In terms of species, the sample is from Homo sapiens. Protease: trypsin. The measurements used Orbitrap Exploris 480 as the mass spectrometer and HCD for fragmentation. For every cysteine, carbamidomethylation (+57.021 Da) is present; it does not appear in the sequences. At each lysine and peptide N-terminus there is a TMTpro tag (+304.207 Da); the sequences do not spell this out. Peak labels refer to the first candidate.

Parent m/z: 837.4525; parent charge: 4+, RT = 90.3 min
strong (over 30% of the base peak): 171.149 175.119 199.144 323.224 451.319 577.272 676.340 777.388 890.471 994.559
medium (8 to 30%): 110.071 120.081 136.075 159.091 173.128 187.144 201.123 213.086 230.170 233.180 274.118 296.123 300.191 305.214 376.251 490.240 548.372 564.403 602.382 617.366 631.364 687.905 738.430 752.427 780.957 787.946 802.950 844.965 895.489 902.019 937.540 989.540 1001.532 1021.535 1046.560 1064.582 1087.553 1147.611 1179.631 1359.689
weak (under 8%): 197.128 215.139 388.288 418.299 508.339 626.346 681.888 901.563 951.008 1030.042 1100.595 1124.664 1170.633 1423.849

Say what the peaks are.
y1 +R = 175.119 | y3 +WE = 490.240 | y4 +S = 577.272 | y5 +V = 676.340 | y6 +T = 777.388 | y7 +L = 890.471 | y8 +V = 989.540 | y9 +G = 1046.560 | y10 +T = 1147.611 | y12 +PD = 1359.689 | b6 = 901.563 | b11 = 1423.849 | b12++ +H = 780.957 | b14++ +LE = 902.019 | b15++ +A = 937.540 | b16++ +N = 994.559 | b18++ +PD = 1100.595 | b20++ +TG = 1179.631 | b20-H2O++ = 1170.633 | internal-VT-CO = 173.128 | internal-LT-CO = 187.144 | internal-LT-H2O = 197.128 | internal-VT = 201.123 | internal-PD = 213.086 | internal-LT = 215.139 | internal-SW = 274.118 | H immonium = 110.071 | W immonium = 159.091 | intact tag = 305.214

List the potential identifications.
VVTPLSPPTNLHLEANPDTGVLTVSWER
Posterior probability: 99%
Next best: none found

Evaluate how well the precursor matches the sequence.
The computed m/z is 837.4546; the error is therefore -2.5 ppm.